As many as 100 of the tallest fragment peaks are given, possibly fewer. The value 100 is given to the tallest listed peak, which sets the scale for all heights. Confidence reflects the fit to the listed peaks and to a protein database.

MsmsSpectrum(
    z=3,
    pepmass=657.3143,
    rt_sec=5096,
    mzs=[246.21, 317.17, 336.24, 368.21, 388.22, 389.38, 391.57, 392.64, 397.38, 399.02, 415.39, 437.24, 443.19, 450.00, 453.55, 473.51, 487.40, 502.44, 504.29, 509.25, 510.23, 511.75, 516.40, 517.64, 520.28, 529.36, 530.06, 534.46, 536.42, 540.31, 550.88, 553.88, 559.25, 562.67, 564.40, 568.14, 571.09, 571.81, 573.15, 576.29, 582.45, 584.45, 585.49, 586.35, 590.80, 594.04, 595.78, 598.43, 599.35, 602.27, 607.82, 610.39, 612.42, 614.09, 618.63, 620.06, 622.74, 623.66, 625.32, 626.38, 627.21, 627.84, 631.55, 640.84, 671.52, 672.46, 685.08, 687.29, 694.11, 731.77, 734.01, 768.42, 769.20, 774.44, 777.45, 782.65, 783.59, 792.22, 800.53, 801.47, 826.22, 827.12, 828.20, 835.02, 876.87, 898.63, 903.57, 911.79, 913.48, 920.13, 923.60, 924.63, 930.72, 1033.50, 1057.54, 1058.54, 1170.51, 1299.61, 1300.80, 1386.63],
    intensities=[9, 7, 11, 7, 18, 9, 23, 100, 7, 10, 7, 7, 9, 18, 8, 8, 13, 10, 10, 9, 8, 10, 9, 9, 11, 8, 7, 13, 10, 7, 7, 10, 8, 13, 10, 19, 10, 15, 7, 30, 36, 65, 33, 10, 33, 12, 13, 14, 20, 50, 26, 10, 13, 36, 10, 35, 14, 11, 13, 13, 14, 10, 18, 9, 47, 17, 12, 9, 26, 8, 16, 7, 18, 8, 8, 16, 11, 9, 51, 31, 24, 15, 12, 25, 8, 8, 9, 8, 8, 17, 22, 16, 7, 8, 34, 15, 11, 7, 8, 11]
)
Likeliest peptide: [Acetyl]-ASTDSWTHEIESPVAAAR (confidence 99%)
Mods: acetylation on the N-terminus
Cleavages seen: 14 of 17
Observed mass: 1968.921 Da
Fragment annotation:
y(2)+	246.21
y(3)+	317.17
y(4)+	388.22
y(5)+	487.40
y(6)+	584.45
y(7)+	671.52
y(7)++	336.24
y(8)+	800.53
y(9)+	913.48
y(12)++	640.84
y(13)++	734.01
y(14)++	777.45
y(15)++	835.02
y(17)+++	620.06
b(5)+	504.29
b(9)+	1057.54
b(9)++	529.36
b(10)+	1170.51
b(11)+	1299.61
b(12)+	1386.63
b(12)++	694.11
b(14)++	792.22
b(17)++	898.63
y(14)-H2O++	768.42
b(9)-H2O++	520.28
y(11)++ or y(16)+++	590.80
y(6)+ 13C	585.49
y(7)+ 13C	672.46
y(8)+ 13C	801.47
b(9)+ 13C	1058.54

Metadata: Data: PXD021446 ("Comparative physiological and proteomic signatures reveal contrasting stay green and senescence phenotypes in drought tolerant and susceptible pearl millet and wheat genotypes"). The study's record names Triticum aestivum and [Pennisetum] glaucum subsp. monodii. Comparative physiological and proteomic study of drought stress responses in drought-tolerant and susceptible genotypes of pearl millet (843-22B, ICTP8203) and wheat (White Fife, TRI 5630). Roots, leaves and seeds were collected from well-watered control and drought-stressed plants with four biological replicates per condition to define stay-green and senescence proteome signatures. SDS/phenol protein extraction, SDS-PAGE pre-fractionation, in-gel trypsin digestion; 1 µg peptides on EASY-Spray C18 50 cm column, 90 min gradient, nESI-MS/MS on LTQ Orbitrap Elite, top-20 CID data-dependent acquisition; NSAF label-free quantification. Sample details: extract: total protein, SDS-PAGE pre-fractionated, in-gel tryptic digest. Proteins were cut into peptides with trypsin. Instrument: LTQ Orbitrap Elite (fragmentation by CID). Low-resolution MS/MS; allow 0.5 m/z on fragment masses.